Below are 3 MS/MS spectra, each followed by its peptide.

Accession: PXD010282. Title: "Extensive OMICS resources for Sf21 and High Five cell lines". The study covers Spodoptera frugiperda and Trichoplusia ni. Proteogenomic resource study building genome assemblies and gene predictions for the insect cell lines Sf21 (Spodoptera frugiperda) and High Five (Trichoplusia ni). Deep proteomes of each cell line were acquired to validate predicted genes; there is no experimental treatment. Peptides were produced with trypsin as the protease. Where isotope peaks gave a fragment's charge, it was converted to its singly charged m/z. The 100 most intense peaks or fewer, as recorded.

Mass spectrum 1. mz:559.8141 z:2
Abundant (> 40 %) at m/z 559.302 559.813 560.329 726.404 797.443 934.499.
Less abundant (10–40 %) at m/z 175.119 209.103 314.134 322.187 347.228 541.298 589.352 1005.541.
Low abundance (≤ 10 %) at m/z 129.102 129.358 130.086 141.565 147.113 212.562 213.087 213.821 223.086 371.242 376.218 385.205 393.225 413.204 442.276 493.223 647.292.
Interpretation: LAHAHFAPVR
Confidence: 0.99
Lower-ranked matches: none
Mods: none
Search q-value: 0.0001
Order not fixed by the main ion series: P8-V9
Assignments:
175.119  y1
209.103  internal AH
322.187  b3
371.242  y3
393.225  b4
442.276  y4
559.813  prec++
589.352  y5
726.404  y6
797.443  y7
934.499  y8
1005.541  y9

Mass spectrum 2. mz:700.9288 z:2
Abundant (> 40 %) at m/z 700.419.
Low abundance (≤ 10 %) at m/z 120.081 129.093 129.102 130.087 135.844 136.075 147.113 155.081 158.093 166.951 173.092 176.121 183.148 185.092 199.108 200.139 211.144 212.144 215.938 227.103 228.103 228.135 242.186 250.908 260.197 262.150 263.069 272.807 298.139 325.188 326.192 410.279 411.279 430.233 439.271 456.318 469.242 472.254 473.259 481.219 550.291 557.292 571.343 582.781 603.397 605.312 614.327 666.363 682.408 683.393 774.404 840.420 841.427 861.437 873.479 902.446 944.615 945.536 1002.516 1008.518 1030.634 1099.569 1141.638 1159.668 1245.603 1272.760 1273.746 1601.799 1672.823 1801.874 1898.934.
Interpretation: KIESLVQFPVLK
Confidence: 0.90
Lower-ranked matches: none
Mods: none
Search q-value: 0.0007
Order not fixed by the main ion series: S4-L5, V6-Q7, P9-V10
Assignments:
120.081  imm F
129.102  y1-H2O
130.087  y1-NH3
147.113  y1
242.186  b2
260.197  y2
456.318  y4
571.343  b5
603.397  y5
945.536  b8
1030.634  y9
1159.668  y10
1272.760  y11

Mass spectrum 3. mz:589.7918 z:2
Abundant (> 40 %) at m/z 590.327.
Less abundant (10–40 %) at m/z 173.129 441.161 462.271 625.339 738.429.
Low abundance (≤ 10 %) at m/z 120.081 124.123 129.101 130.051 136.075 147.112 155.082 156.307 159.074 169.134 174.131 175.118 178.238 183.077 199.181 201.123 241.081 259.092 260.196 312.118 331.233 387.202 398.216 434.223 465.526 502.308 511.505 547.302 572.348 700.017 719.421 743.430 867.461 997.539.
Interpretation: [Gln->pyro-Glu]-QAEELYMALK
Confidence: 0.99
Lower-ranked matches: none
Mods: cyclisation to pyroglutamate on the N-terminus
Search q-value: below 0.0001
Order not fixed by the main ion series: Q1-A2
Assignments:
129.101  y1-H2O
136.075  imm Y
147.112  y1
155.082  a2
183.077  b2
241.081  internal EE-H2O
259.092  internal EE
260.196  y2
312.118  b3
331.233  y3
441.161  b4
462.271  y4
625.339  y5
738.429  y6
867.461  y7